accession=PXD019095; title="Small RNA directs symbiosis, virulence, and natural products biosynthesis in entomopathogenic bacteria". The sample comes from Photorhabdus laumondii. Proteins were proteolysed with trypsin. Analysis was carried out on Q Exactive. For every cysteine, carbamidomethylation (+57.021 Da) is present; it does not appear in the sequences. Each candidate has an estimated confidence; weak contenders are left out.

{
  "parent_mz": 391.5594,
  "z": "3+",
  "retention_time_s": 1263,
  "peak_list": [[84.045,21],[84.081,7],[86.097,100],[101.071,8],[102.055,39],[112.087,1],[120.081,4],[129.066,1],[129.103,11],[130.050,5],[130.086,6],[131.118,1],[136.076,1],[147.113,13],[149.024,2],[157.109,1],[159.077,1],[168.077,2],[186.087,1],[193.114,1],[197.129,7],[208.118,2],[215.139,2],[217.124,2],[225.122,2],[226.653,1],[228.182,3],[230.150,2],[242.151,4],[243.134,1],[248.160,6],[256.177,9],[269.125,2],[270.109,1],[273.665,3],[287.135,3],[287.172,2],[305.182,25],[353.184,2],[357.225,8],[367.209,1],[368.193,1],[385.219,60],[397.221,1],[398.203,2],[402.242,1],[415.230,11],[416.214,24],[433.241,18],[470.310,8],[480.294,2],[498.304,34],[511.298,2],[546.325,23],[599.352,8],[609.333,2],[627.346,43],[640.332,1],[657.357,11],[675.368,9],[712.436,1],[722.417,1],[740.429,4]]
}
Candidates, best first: {"RVEIEIQGTK": 0.99}
Precursor mass error: +0.2 ppm
Explained intensity: 94%
Bonds covered: 8 of 9
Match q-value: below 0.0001
Species: Photorhabdus laumondii
Neutral mass: 1171.656 Da
Peak assignments: immonium E-H2O at 84.045 | immonium K-NH3 at 84.081 | immonium L/I at 86.097 | immonium Q at 101.071 | immonium E at 102.055 | immonium R-NH3 at 112.087 | b2-NH3(2+) at 120.081 | y1-H2O at 129.103 | y1-NH3 at 130.086 | y1 at 147.113 | internal GT at 159.077 | internal QG at 186.087 | b3(2+) at 193.114 | y4-H2O(2+) at 208.118 | internal EI-CO at 215.139 | y4(2+) at 217.124 | internal EI-H2O at 225.122 | a2 at 228.182 | y2-H2O at 230.150 | internal IQ at 242.151 | internal EI at 243.134 | y2 at 248.160 | b2 at 256.177 | internal QGT-H2O at 269.125 | y5(2+) at 273.665 | internal QGT at 287.135 | y3-H2O at 287.172 | y3 at 305.182 | a3 at 357.225 | b3-H2O at 367.209 | b3-NH3 at 368.193 | b3 at 385.219 | y4-H2O at 415.230 | y4-NH3 at 416.214 | y4 at 433.241 | a4 at 470.310 | b4-H2O at 480.294 | b4 at 498.304 | y5 at 546.325 | a5 at 599.352 | b5-H2O at 609.333 | b5 at 627.346 | y6-H2O at 657.357 | y6 at 675.368 | a6 at 712.436 | b6-H2O at 722.417 | b6 at 740.429